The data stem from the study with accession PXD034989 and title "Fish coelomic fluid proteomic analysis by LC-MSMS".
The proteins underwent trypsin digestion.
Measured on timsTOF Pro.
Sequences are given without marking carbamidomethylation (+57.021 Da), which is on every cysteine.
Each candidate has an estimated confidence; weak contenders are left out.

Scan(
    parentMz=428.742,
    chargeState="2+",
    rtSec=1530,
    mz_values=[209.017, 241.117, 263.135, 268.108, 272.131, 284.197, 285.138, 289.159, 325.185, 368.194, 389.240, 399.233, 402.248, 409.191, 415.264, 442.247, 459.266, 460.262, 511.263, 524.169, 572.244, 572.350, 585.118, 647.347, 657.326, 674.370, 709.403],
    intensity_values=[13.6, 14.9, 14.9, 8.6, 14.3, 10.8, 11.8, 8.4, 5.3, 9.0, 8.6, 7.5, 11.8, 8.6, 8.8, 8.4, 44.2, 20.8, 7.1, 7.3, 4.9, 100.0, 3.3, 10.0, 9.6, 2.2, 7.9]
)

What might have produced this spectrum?
FHIGINR [0.85] / FHLGINR [0.10]

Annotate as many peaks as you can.
272.131 y2-17; 284.197 internal-IGI; 285.138 b2; 289.159 y2; 402.248 y3; 442.247 y4-17; 459.266 y4; 572.350 y5; 709.403 y6

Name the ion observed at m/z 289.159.
What appears at m/z 289.159 is y2, namely the last 2 residues (NR), charge 1+.

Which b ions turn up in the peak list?
b2.

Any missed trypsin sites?
No site was missed.